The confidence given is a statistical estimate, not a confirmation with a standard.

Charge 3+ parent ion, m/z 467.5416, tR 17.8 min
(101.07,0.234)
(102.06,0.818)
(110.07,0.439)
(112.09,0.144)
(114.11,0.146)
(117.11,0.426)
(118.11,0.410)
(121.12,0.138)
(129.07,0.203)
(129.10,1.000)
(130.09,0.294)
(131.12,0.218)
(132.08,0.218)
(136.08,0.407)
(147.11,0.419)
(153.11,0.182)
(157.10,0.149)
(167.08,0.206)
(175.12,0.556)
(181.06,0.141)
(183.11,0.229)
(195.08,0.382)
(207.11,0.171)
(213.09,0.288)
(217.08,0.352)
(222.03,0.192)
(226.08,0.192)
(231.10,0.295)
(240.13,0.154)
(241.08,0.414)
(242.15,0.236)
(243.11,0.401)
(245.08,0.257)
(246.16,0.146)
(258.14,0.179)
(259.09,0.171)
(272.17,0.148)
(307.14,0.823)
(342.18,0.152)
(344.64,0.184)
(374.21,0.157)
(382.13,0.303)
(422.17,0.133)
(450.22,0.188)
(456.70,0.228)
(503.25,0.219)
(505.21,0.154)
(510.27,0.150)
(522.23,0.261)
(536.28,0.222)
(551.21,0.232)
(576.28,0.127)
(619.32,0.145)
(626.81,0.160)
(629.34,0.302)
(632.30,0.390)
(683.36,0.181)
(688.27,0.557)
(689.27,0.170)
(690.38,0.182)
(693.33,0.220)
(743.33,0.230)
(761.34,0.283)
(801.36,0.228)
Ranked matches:
1) EEVNQIHEDC[Carbamidomethyl]K | 99%
Mods: carbamidomethylation on C10
Elemental formula: C56H89N17O23S
Bonds covered: 8 of 10
Organism: Homo sapiens
Precursor neutral mass: 1399.603 Da
Order not fixed by the main ion series: N4-Q5
Peak identities:
- 101.07: imm. Q
- 102.06: a_1
- 110.07: imm. H
- 129.10: y_1-H2O
- 130.09: y_1-NH3
- 147.11: y_1
- 231.10: a_2
- 241.08: b_2-H2O
- 259.09: b_2
- 307.14: y_2
- 342.18: VNQ internal
- 344.64: y_5^2
- 382.13: HED internal
- 422.17: y_3
- 522.23: y_8^2
- 551.21: y_4
- 688.27: y_5
- 801.36: y_6

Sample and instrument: Species: Homo sapiens. Sample details: material: liver tissue; method: LC-MS/MS, Q Exactive HF. Cleaved with trypsin. The experiment used HCD for fragmentation.